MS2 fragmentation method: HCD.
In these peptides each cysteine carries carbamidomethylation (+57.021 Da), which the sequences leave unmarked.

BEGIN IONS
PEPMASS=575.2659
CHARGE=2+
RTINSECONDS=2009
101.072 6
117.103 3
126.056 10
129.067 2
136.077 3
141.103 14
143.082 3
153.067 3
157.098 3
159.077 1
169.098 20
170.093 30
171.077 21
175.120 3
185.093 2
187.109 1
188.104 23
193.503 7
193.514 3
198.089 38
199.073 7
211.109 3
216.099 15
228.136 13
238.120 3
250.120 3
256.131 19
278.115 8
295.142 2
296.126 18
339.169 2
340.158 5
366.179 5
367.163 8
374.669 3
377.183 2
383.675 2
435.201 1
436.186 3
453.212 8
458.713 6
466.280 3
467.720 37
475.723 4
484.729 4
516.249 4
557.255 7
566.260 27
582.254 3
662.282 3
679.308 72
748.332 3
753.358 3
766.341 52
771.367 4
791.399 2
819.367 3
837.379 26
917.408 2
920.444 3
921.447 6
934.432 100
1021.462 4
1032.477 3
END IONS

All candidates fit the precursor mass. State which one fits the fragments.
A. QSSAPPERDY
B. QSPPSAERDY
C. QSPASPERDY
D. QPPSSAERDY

The answer is QSPASPERDY, option C.

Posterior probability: 0.99
Peaks accounted for: 453.212 -> y3, 582.254 -> y4, 679.308 -> y5, 340.158 -> y5(2+), 766.341 -> y6, 383.675 -> y6(2+), 837.379 -> y7, 934.432 -> y8, 467.720 -> y8(2+), 1021.462 -> y9, 216.099 -> b2, 484.729 -> b9(2+), 435.201 -> y3-H2O, 436.186 -> y3-NH3, 662.282 -> y5-NH3, 748.332 -> y6-H2O, 374.669 -> y6-H2O(2+), 819.367 -> y7-H2O, 917.408 -> y8-NH3, 458.713 -> y8-H2O(2+), 198.089 -> b2-H2O, 199.073 -> b2-NH3, 295.142 -> b3-H2O, 296.126 -> b3-NH3, 366.179 -> b4-H2O, 367.163 -> b4-NH3, 475.723 -> b9-H2O(2+), 101.072 -> a1, 188.104 -> a2, 566.260 -> parent-H2O(2+), 141.103 -> PA-CO internal, 157.098 -> SP-CO internal, 159.077 -> AS internal, 169.098 -> PA internal, 185.093 -> SP internal, 238.120 -> SPA-H2O internal, 256.131 -> SPA internal, 136.077 -> Y immonium